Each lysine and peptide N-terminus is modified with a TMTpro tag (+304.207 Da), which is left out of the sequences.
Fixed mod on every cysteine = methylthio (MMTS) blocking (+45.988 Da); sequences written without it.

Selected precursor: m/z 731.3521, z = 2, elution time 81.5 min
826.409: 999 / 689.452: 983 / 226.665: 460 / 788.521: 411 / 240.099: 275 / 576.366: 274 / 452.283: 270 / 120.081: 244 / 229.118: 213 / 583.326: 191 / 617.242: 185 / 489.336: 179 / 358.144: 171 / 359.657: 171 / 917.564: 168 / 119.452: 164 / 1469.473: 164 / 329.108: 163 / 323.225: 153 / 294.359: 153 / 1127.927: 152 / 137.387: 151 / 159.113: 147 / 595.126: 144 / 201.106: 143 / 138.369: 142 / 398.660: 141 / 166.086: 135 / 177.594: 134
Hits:
#1 FMQDPMEIF (98%)
Mods: only the fixed ones; Formula: C61[13C]7H101N11[15N]2O18S2; Monoisotopic mass: 1460.7004 Da; Error: -7.4 ppm; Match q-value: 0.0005; Measured neutral mass: 1460.690 Da; Residues the ladder does not order: Q3-D4, P5-I8
Ions assigned:
F immonium: 120.081
y1: 166.086
internal-PME: 358.144
b1: 452.283
b2: 583.326
b4: 826.409

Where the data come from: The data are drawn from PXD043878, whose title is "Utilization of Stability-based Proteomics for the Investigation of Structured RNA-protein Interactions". Taxon: Homo sapiens. Experimental condition: strain: LNCaP; material: nuclear lysate. Proteins were subjected to digestion with trypsin. The instrument in this experiment was Orbitrap Exploris 480; ions were fragmented by HCD.